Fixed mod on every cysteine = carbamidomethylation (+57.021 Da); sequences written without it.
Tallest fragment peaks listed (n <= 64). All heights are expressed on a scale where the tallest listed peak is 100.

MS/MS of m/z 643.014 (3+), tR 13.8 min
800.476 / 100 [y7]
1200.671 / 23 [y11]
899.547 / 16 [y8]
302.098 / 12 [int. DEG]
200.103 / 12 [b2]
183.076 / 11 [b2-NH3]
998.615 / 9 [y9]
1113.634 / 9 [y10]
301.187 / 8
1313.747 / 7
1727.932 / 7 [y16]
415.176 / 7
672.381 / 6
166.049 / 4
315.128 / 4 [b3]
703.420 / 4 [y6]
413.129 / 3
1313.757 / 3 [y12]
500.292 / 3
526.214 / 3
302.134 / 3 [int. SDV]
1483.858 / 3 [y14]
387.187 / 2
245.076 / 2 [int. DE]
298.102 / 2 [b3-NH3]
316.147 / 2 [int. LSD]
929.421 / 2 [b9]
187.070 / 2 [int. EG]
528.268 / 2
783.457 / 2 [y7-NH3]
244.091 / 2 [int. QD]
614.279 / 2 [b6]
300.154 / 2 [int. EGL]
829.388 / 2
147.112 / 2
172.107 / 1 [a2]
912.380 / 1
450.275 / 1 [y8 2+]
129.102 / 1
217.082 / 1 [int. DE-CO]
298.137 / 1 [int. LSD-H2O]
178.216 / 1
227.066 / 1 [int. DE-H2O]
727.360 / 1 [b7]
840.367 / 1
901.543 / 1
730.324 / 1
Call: AQDEGLLSDVVPFKVPGR, 99%
Modifications: none
Chemical formula: C86H139N23O27
Monoisotopic mass: 1926.0211 Da
Measured neutral mass: 1926.020 Da
Order taken from the database: A1-Q2, G5-L6, F13-R18

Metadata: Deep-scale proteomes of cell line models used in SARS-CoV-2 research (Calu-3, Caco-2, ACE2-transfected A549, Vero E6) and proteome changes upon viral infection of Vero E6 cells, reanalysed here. The digestion used trypsin. Instrument for these spectra: Orbitrap Fusion Lumos.